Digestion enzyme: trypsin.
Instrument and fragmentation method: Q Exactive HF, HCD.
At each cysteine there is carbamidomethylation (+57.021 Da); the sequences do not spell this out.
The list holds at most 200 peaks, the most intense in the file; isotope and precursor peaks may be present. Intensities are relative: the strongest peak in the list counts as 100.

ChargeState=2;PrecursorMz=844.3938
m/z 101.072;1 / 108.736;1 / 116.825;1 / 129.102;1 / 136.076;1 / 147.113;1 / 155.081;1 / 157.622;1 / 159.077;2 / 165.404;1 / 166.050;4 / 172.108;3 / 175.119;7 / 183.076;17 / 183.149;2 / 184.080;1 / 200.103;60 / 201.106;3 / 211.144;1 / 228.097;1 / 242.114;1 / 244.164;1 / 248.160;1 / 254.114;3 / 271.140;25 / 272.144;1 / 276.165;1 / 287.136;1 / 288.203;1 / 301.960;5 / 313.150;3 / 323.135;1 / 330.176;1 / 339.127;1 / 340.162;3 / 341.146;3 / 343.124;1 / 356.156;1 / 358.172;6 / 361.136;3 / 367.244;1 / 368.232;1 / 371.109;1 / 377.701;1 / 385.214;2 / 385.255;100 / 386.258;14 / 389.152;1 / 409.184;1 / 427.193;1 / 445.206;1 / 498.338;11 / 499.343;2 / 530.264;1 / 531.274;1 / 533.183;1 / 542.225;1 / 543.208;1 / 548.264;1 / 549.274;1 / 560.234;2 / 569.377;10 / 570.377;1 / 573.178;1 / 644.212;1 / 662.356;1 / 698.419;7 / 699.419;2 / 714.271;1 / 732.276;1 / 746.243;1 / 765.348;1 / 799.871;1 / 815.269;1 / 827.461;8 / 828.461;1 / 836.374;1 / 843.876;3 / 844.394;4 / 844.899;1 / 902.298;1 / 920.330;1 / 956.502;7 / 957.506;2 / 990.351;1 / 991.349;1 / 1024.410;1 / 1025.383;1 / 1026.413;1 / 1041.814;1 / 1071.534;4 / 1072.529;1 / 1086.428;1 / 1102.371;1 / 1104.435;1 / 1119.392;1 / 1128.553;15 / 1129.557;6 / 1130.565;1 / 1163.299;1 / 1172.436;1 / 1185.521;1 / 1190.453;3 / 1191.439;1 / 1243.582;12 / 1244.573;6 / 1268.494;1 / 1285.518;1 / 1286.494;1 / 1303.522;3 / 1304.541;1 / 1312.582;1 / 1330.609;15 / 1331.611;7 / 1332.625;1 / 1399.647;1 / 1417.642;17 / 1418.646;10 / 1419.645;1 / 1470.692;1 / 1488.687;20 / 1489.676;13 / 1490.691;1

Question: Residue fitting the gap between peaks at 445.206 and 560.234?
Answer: The two peaks differ by 115.028; this matches aspartate (D), residue mass 115.027.

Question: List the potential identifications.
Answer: AQASSDGDEEEAIPLR
Confidence: firm, 99%

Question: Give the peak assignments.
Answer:
- 101.072: Q immonium
- 159.077: AS internal
- 172.108: a(2)
- 175.119: y(1)
- 183.076: b(2)-17
- 183.149: IP-28 internal
- 184.080: b(2)-17 13C
- 200.103: b(2)
- 201.106: b(2) 13C
- 211.144: IP internal
- 254.114: b(3)-17
- 271.140: b(3)
- 272.144: b(3) 13C
- 287.136: QAS internal
- 288.203: y(2)
- 330.176: a(4)
- 340.162: b(4)-18
- 341.146: b(4)-17
- 358.172: b(4)
- 361.136: ASSD internal
- 367.244: y(3)-18
- 368.232: y(3)-17
- 385.255: y(3)
- 386.258: y(3) 13C
- 427.193: b(5)-18
- 445.206: b(5)
- 498.338: y(4)
- 499.343: y(4) 13C
- 542.225: b(6)-18
- 543.208: b(6)-17
- 560.234: b(6)
- 569.377: y(5)
- 570.377: y(5) 13C
- 698.419: y(6)
- 699.419: y(6) 13C
- 714.271: b(8)-18
- 732.276: b(8)
- 799.871: y(15)-18(2+)
- 827.461: y(7)
- 828.461: y(7) 13C
- 844.394: p(2+)
- 844.899: p(2+) 13C
- 956.502: y(8)
- 957.506: y(8) 13C
- 1071.534: y(9)
- 1072.529: y(9) 13C
- 1102.371: b(11)-17
- 1128.553: y(10)
- 1129.557: y(10) 13C
- 1130.565: y(10) 13C2
- 1172.436: b(12)-18
- 1190.453: b(12)
- 1243.582: y(11)
- 1285.518: b(13)-18
- 1286.494: b(13)-17
- 1303.522: b(13)
- 1330.609: y(12)
- 1331.611: y(12) 13C
- 1332.625: y(12) 13C2
- 1399.647: y(13)-18
- 1417.642: y(13)
- 1418.646: y(13) 13C
- 1419.645: y(13) 13C2
- 1488.687: y(14)

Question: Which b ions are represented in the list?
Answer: b2, b3, b4, b5, b6, b8, b12 and b13.

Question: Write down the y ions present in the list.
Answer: y1, y2, y3, y4, y5, y6, y7, y8, y9, y10, y11, y12, y13 and y14.